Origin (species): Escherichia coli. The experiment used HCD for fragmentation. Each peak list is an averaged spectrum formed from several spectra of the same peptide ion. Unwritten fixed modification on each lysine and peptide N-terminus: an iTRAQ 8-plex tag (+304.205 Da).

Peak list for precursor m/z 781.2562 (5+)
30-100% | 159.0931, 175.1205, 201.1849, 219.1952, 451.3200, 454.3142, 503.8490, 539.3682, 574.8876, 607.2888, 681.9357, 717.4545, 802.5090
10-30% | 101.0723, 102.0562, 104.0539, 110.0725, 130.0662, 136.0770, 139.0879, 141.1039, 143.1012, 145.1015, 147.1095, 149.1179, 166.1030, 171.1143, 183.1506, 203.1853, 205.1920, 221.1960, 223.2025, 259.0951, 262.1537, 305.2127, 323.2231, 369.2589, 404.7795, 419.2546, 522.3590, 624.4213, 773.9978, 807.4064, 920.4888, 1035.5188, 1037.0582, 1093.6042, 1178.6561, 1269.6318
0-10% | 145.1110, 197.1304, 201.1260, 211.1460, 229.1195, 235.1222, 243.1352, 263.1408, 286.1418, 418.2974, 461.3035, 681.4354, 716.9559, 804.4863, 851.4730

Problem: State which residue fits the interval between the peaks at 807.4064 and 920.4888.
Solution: It works out to 113.0824, which fits leucine or isoleucine (L/I) (residue mass 113.0841).

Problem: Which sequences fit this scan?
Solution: KAVVAAVDALGLLEEIKPHDLTVPYGDR (prob. 0.99)

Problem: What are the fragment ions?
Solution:
* 102.0562 = imm(E)
* 110.0725 = imm(H)
* 136.0770 = imm(Y)
* 171.1143 = internal AV
* 175.1205 = y1
* 197.1304 = internal VP
* 201.1260 = internal TV
* 229.1195 = internal DL
* 235.1222 = internal PH
* 243.1352 = internal LE
* 259.0951 = internal EE
* 286.1418 = internal AVD
* 305.2127 = tag ion
* 369.2589 = b1++
* 404.7795 = b2++
* 454.3142 = b3++
* 503.8490 = b4++
* 539.3682 = b5++
* 574.8876 = b6++
* 607.2888 = y5
* 624.4213 = b7++
* 681.9357 = b8++
* 717.4545 = b9++
* 773.9978 = b10++
* 802.5090 = b11++
* 804.4863 = internal EEIK
* 807.4064 = y7
* 851.4730 = y12++
* 920.4888 = y8
* 1035.5188 = y9
* 1037.0582 = y15++
* 1093.6042 = y16++
* 1178.6561 = y18++
* 1269.6318 = y11